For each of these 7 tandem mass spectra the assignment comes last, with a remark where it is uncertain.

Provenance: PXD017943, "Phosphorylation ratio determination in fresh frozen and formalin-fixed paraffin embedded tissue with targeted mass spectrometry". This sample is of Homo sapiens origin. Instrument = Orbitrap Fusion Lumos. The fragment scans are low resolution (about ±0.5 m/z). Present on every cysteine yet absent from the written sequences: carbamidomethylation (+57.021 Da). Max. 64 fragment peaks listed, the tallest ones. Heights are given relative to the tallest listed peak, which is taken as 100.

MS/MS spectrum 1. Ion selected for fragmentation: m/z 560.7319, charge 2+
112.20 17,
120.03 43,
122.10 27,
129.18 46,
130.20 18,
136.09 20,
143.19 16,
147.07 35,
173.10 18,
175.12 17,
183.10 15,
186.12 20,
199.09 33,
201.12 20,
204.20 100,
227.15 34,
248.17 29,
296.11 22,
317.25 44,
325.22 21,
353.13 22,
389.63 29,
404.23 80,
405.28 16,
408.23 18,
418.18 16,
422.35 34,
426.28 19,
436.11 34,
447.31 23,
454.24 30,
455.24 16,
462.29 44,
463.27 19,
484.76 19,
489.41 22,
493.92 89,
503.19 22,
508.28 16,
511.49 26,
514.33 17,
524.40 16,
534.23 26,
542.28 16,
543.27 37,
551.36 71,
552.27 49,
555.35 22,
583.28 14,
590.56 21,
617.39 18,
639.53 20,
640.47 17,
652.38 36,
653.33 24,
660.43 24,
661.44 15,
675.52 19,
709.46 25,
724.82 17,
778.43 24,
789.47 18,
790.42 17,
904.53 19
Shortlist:
#1 EDS[+79.9663]GTFSLGK (very strong, 99%)
Marked peaks: 204.20 y2 | 404.23 y4 | 551.36 y5 | 129.18 y1-H2O | 317.25 y3 | 120.03 imm(F) | 652.38 y6 | 147.07 y1 | 227.15 b2-H2O | 709.46 y7 | 778.43 y8-H3PO4 | 186.12 y2-H2O | 405.28 y4 13C

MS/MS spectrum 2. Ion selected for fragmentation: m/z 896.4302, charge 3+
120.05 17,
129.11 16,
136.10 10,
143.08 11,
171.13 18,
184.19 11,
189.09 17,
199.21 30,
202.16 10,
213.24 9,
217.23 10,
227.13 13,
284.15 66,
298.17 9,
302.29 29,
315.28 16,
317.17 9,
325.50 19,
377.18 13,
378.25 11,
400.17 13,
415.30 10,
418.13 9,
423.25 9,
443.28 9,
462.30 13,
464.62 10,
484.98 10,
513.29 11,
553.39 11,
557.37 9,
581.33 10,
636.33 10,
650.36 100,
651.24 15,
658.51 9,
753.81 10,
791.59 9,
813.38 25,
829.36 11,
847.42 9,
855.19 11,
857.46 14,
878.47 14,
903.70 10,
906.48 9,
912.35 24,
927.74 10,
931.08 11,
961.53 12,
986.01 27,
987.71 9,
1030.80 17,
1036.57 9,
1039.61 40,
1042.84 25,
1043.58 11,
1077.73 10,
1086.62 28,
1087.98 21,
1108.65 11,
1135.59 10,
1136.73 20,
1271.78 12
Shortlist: no peptide assigned

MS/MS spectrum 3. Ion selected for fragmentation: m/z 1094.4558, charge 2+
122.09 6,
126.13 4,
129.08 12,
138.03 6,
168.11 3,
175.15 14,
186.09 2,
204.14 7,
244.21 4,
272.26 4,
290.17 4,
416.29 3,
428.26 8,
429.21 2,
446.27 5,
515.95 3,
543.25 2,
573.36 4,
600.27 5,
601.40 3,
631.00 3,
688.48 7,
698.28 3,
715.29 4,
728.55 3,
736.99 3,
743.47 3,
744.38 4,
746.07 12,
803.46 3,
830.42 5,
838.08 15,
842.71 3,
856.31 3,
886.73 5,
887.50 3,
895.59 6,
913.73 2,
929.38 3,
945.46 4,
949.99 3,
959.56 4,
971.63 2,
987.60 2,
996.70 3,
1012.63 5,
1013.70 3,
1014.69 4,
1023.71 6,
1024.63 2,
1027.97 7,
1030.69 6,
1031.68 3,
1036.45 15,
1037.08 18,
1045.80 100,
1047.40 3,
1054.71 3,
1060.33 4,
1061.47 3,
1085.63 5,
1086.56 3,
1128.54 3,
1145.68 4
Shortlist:
#1 TAKDS[+79.9663]DDDDDVAVTVDRDR (very strong, 99%)
Marked peaks: 1045.80 prec-H3PO4 2+ | 838.08 y15-H3PO4 2+ | 175.15 y1 | 746.07 y13 2+ | 428.26 y3-H2O | 1030.69 y9 | 446.27 y3 | 600.27 b6-H3PO4 | 830.42 b8-H3PO4 | 1012.63 y9-H2O | 290.17 y2 | 715.29 b7-H3PO4 | 945.46 b9-H3PO4 | 744.38 y6-NH3 | 1145.68 y10 | 1060.33 b10-H3PO4 | 743.47 y6-H2O | 1031.68 y9 13C | 698.28 b6 | 1061.47 b10-H3PO4 13C | 416.29 b4 | 1128.54 y10-NH3 | 543.25 y4-H2O

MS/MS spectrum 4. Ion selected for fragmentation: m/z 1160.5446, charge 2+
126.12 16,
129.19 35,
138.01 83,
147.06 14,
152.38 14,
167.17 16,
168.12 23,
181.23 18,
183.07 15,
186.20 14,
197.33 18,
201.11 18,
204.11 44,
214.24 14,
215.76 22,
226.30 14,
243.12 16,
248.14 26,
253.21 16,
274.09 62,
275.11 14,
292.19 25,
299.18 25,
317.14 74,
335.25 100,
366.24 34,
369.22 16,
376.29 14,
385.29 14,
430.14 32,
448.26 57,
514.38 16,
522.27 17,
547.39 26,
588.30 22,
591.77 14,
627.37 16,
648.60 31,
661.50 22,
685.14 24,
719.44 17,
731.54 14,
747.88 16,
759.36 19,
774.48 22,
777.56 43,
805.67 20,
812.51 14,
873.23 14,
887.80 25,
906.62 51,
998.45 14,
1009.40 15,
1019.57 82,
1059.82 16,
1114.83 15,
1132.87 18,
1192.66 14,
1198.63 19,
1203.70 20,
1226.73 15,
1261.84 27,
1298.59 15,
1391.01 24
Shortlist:
#1 TSQIGES[+79.9663]FEEILEETVISTK (very strong, 98%)
Marked peaks: 335.25 y3 | 1019.57 y9 | 317.14 b3 | 448.26 y4 | 906.62 y8 | 777.56 y7 | 129.19 y1-H2O | 430.14 b4 | 648.60 y6 | 1261.84 y11 | 248.14 y2 | 547.39 y5 | 299.18 b3-H2O | 1391.01 y12 | 588.30 a6 | 1203.70 b11-H3PO4 | 1132.87 y10 | 147.06 y1

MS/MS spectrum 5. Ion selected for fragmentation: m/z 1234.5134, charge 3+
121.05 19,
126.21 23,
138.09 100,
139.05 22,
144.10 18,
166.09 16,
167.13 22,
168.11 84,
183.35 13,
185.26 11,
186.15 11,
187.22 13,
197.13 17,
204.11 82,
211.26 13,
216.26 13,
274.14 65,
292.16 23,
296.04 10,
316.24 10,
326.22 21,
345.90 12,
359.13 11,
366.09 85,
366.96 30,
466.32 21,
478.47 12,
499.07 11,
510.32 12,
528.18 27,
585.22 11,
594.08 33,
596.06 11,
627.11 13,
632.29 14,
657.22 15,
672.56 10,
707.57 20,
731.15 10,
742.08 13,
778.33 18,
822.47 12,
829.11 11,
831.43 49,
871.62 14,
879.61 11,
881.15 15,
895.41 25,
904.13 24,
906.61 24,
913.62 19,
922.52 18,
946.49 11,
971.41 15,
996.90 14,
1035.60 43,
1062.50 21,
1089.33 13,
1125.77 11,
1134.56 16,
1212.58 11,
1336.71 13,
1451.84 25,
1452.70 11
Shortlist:
#1 EEKES[+79.9663]PFS[+79.9663]SEEEEEDVPLDSDVEQALQTFAK (weak, 40%)
#2 EEKES[+79.9663]PFSS[+79.9663]EEEEEDVPLDSDVEQALQTFAK (weak, 40%)
#3 EEKESPFS[+79.9663]S[+79.9663]EEEEEDVPLDSDVEQALQTFAK (very weak, 15%)
Localization is not certain.
Marked peaks, assuming the first: 831.43 y15 2+ | 1035.60 y9 | 594.08 y5 | 1451.84 y13 | 906.61 y8 | 466.32 y4 | 707.57 y6 | 778.33 y7 | 922.52 b15-H3PO4 2+ | 1134.56 y10 or b19-H3PO4 2+ | 881.15 y16 2+ | 971.41 b15 2+ | 183.35 y3 2+ | 1336.71 y12 | 1212.58 b10-H3PO4 | 1452.70 y13 13C | 499.07 b8-H3PO4 2+ or b4-NH3 | 585.22 b5-H3PO4 | 359.13 a3

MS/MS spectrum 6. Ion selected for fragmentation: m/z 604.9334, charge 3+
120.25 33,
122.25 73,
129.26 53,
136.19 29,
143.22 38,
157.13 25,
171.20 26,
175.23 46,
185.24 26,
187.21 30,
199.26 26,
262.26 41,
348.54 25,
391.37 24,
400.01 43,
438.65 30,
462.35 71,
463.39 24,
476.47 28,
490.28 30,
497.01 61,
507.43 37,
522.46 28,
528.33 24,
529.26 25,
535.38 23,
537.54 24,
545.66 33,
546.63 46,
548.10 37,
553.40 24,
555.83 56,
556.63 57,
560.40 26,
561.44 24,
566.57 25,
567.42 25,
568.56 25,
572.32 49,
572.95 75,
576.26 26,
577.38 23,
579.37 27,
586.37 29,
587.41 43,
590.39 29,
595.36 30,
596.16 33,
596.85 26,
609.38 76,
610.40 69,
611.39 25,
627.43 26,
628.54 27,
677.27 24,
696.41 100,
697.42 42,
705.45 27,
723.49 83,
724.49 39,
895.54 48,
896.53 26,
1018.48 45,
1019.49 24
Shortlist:
#1 AVTHTS[+79.9663]PEDVSFAESR (weak, 45%)
#2 AVT[+79.9663]HTSPEDVSFAESR (very weak, 35%)
#3 AVTHT[+79.9663]SPEDVSFAESR (very weak, 15%)
Localization is not certain.
Marked peaks, assuming the first: 696.41 y6 | 609.38 y5 | 462.35 y4 | 572.32 prec-H3PO4 3+ | 175.23 y1 | 1018.48 b9 | 697.42 y6 13C | 262.26 y2 | 143.22 a2 | 120.25 imm(F) | 579.37 b6-H3PO4 | 627.43 b12-H3PO4 2+ | 171.20 b2 | 157.13 y1-H2O | 1019.49 b9 13C | 463.39 y4 13C | 391.37 y3 | 677.27 b6

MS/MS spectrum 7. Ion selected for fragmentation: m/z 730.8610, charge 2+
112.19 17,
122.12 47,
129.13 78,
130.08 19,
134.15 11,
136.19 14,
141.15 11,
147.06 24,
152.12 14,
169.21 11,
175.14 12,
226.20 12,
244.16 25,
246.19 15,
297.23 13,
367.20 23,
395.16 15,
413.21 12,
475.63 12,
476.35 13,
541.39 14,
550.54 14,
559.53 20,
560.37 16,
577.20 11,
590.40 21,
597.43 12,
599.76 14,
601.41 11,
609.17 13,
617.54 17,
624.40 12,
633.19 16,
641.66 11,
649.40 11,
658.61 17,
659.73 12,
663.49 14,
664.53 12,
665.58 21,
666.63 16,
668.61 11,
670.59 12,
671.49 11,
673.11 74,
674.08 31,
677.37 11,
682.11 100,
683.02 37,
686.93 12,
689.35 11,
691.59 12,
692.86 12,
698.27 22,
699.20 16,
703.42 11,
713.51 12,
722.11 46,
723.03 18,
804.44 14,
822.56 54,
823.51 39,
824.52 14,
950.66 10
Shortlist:
#1 EDS[+79.9663]VKPGAHLTVK (very strong, 99%)
Marked peaks: 682.11 prec-H3PO4 2+ | 129.13 y1-H2O | 822.56 y8 | 722.11 prec-H2O 2+ | 147.06 y1 | 246.19 y2 | 804.44 y8-H2O | 541.39 b5-H3PO4 | 413.21 b4-H3PO4 | 597.43 y5 | 950.66 y9